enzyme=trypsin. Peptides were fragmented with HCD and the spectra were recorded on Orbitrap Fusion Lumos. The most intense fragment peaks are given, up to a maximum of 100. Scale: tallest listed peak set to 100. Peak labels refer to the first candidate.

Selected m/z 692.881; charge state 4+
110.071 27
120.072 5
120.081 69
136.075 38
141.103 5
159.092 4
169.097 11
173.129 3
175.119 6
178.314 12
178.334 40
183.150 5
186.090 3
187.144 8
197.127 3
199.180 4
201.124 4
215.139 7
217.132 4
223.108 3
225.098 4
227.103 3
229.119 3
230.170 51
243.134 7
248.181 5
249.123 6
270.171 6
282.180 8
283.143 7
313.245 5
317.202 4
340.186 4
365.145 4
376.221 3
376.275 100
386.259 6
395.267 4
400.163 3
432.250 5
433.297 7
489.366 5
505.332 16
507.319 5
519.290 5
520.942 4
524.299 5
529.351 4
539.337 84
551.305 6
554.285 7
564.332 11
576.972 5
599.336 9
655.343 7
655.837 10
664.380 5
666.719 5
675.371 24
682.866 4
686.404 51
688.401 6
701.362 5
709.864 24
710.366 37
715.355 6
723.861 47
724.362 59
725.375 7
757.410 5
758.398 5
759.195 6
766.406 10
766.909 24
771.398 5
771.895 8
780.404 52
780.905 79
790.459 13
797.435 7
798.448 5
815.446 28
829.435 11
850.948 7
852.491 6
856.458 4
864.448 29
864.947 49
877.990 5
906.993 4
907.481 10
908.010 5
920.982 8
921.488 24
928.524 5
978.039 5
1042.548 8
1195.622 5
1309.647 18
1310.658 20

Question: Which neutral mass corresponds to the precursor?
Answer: Multiplying (m/z − 1.00728) by 4 gives a neutral mass of 2767.495 Da.

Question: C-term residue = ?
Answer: Lysine, symbol K.

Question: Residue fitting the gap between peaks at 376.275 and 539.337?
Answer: gap=163.062; residue=tyrosine (Y); residue mass=163.063

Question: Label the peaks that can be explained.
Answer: y1 +K[TMT6plex] at 376.275, y2 +Y at 539.337, y2++ at 270.171, y3 +F at 686.404, y4 +E at 815.446, y5 +L at 928.524, b2 +FK[TMT6plex] at 505.332, b5 +IGD at 790.459, b9 at 1309.647, b9++ at 655.343, b10++ +H at 723.861, b11++ +L at 780.404, b13++ +PA at 864.448, b14++ +L at 920.982, y4-H2O at 797.435, b10-NH3++ at 715.355, b11-H2O++ at 771.398, b11-NH3++ at 771.895, int. PA-CO at 141.103, int. PA at 169.097, int. LE-CO at 215.139, int. LE at 243.134, int. LPA at 282.180, int. LPAL at 395.267, int. FDH at 400.163, Imm-H at 110.071, Imm-F at 120.081, Imm-Y at 136.075, cleaved tag at 230.170, b10++ 13C at 724.362, b11++ 13C at 780.905, b13++ 13C at 864.947, b9 13C at 1310.658

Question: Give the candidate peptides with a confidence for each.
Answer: FK[TMT6plex]IGDQEFDHLPALLEFYK[TMT6plex]
Reliability: 99%

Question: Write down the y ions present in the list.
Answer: y1, y2, y3, y4 and y5.

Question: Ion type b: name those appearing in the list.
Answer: b2, b5, b9, b10, b11, b13 and b14.